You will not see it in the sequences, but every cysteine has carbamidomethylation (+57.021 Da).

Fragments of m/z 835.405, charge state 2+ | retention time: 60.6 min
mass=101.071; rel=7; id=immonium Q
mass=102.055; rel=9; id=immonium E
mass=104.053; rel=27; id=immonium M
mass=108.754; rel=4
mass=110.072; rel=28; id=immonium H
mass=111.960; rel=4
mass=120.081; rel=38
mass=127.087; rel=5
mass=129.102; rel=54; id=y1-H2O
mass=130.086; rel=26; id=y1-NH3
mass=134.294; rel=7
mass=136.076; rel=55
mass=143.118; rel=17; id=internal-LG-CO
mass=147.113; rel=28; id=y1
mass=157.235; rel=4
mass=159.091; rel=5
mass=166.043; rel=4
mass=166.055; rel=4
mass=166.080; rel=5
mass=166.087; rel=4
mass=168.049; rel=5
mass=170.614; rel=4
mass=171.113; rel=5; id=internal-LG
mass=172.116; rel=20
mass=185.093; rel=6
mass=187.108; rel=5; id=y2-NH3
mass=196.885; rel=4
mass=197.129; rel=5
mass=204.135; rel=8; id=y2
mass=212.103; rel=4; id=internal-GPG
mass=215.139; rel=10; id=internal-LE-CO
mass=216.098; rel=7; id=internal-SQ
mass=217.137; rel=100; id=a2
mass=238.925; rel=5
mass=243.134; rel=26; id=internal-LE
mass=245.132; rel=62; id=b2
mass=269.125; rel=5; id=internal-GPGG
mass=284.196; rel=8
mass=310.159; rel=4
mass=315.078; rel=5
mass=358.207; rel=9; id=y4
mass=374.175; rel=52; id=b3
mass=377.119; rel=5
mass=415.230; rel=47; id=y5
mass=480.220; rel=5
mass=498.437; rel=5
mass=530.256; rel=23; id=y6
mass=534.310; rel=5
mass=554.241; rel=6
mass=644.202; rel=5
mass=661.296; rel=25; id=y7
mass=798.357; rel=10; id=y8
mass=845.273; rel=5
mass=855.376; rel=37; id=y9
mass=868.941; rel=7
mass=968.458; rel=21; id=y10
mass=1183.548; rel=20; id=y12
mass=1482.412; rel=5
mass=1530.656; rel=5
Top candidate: MLELSQLGHMDGPGGK - almost certain, 99%
PTMs: none
Elemental formula: C70H116N20O23S2
Theoretical neutral mass: 1668.7964 Da
Share of listed intensity explained: 72%
Bond coverage: 12 of 15
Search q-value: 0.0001
Source protein: Gasdermin-C3 (Gsdmc3, Q8CB12)
Protein positions: 320-335
Taxon: Mus musculus
Observed mass: 1668.795 Da

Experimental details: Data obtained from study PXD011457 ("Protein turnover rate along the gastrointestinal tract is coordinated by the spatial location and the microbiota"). The origin of the sample is Mus musculus. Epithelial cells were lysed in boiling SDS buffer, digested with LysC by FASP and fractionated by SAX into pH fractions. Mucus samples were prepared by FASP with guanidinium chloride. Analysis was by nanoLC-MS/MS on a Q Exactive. The sample: fraction: SAX fraction pH 3. Ion dissociation was performed by HCD.